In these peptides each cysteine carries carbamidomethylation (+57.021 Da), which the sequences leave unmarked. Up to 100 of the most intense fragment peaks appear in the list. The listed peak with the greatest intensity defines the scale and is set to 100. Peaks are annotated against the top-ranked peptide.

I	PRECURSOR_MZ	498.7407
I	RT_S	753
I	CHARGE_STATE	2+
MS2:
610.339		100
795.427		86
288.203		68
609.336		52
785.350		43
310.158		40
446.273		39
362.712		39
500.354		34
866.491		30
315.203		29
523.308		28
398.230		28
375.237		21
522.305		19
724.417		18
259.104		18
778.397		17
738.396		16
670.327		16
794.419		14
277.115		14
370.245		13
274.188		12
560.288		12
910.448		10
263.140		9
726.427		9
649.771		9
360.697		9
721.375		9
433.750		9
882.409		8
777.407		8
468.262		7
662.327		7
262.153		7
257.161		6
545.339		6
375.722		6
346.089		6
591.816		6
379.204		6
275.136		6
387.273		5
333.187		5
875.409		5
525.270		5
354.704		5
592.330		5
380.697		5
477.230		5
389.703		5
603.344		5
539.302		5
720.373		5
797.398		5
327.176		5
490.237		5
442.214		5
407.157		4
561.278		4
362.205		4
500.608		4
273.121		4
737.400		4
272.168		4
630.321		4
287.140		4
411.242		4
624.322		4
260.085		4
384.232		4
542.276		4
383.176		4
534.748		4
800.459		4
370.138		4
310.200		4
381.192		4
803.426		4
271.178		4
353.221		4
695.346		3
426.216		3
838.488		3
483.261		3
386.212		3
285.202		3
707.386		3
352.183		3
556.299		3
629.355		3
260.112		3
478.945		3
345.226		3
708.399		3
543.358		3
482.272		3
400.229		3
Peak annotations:
y2-NH3: 257.161
y2: 274.188
b4-H2O: 370.138
y3: 375.237
y4: 522.305
y5: 609.336
y6-NH3: 720.373
y6: 737.400
y7: 794.419
Rank 1: SDGQSFTVR (prob. 90%)
Chemical formula: C41H65N13O16 | Calculated monoisotopic mass: 995.4672 Da | Mass error: -0.4 ppm | Matched intensity: 12% | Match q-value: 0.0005 | Measured neutral mass: 995.467 Da | Order taken from the database: S1-D2, V8-R9

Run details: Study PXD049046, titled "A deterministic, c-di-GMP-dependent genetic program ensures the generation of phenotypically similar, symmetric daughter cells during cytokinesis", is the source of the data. organism=Myxococcus xanthus. Sample details: material: cells; treatment: biotin 100 µM and cephalexin 35 µg/ml; time: 4 h; medium: 1% CTT liquid medium; extract: streptavidin enrichment of biotinylated proteins, on-bead tryptic digest. The proteins had been digested by trypsin. Instrument: Orbitrap Exploris 480; fragmentation: HCD.